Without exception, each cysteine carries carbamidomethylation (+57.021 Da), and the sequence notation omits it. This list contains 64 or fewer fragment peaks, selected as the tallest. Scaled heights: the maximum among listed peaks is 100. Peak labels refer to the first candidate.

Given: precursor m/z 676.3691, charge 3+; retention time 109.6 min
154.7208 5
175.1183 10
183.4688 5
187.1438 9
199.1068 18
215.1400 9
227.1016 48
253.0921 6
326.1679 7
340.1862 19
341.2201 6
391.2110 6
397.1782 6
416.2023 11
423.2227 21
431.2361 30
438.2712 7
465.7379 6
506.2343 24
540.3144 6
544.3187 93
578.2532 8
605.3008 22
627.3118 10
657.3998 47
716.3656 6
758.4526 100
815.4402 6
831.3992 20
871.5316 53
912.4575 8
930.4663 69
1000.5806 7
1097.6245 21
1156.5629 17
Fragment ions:
m/z 175.1183: y1 +R
m/z 431.2361: y3 +QQ
m/z 544.3187: y4 +L
m/z 657.3998: y5 +I
m/z 758.4526: y6 +T
m/z 871.5316: y7 +L
m/z 1000.5806: y8 +E
m/z 1097.6245: y9 +P
m/z 605.3008: b6
m/z 815.4402: b8 +PL
m/z 930.4663: b9 +D
m/z 465.7379: b9^2
m/z 1156.5629: b11 +PE
m/z 540.3144: y9-H2O^2
m/z 912.4575: b9-H2O
m/z 187.1438: internal-LT-CO
m/z 199.1068: internal-PE-CO
m/z 215.1400: internal-LT
m/z 227.1016: internal-PE
m/z 253.0921: internal-HD
m/z 326.1679: internal-DPL
m/z 340.1862: internal-PEL
m/z 391.2110: internal-PGVH
m/z 423.2227: internal-PLDP
m/z 506.2343: internal-PGVHD
Likeliest peptide: VPGVHDPLDPELTILQQR [0.99]
Precursor mass error: +0.4 ppm | Matched intensity: 89% | Cleavages seen: 10 of 17 | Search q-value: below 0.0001 | Observed mass: 2026.085 Da

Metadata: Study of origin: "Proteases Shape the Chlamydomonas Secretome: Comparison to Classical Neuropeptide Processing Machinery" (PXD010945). Species sampled: Chlamydomonas reinhardtii. Experimental condition: material: soluble secretome of mating gametes; extract: SDS-PAGE gel slice, tryptic digest. The enzyme used for digestion was trypsin. Instrument = Orbitrap Fusion.